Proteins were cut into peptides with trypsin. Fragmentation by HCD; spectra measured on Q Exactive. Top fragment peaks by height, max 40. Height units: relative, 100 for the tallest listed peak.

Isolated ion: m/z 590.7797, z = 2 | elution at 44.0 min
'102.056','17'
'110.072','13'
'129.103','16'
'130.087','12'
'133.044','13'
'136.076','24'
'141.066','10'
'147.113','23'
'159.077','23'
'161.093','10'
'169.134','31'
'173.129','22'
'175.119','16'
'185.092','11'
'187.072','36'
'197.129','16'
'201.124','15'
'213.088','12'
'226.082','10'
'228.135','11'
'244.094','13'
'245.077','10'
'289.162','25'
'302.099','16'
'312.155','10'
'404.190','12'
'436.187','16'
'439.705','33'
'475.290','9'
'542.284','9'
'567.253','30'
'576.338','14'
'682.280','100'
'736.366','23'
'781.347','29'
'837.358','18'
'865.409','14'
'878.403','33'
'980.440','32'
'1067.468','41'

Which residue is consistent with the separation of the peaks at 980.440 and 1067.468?
The residue mass of serine (S) is 87.032, which matches the gap of 87.028.

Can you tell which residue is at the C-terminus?
K, that is, lysine.

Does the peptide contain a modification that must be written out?
Yes, carbamidomethylation on C5.

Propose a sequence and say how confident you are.
LSDEC(+57.02)TSQLK
Probability correct: 99%

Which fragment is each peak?
y1: 147.113
y4: 475.290
y5: 576.338
y6: 736.366
y7: 865.409
y8: 980.440
y9: 1067.468
b2: 201.124
y1-H2O: 129.103
y1-NH3: 130.087
a2: 173.129
imm(E): 102.056
imm(C(cam)): 133.044
Looks chimeric with: GEDPVDYDGGR (2+), giving y1 175.119, b2 187.072, y3 289.162, b3 302.099, y4 404.190, y5 567.253, y6 682.280, y7 781.347, y8 878.403